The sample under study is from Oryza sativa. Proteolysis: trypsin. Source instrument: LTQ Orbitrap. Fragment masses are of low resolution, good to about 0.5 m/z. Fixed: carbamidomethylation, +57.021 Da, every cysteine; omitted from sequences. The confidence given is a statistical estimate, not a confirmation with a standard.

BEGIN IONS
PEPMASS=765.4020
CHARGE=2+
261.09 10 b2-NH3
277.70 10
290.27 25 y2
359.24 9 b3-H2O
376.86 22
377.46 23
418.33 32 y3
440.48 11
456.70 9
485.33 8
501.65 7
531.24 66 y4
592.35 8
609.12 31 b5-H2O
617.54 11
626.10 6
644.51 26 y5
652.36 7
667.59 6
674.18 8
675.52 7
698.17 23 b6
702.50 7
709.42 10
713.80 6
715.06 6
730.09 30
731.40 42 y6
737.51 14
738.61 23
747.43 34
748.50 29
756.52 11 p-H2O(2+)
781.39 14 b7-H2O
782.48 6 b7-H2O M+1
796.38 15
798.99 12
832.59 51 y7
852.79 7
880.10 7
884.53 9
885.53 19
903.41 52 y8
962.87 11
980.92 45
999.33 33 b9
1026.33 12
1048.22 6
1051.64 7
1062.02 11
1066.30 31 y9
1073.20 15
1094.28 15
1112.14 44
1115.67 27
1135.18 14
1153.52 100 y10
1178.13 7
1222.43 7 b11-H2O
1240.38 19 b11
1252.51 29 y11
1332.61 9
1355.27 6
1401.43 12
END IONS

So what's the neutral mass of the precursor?
With 1.00728 as the proton mass, (m/z − 1.00728) × 2 = 1528.789 Da.

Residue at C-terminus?
R, arginine.

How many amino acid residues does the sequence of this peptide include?
Peptide length = 13 residues.

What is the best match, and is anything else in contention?
NYVSYATSLLQDR (prob. 0.99)

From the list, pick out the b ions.
b6, b9 and b11.

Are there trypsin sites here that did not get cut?
None were missed.

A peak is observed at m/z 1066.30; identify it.
The peak at m/z 1066.30 comes from y9, that is, the last 9 residues (YATSLLQDR), charge 1+.

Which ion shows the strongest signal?
The peak at m/z 1153.52 is the ion y10, which here means the last 10 residues (SYATSLLQDR), charge 1+.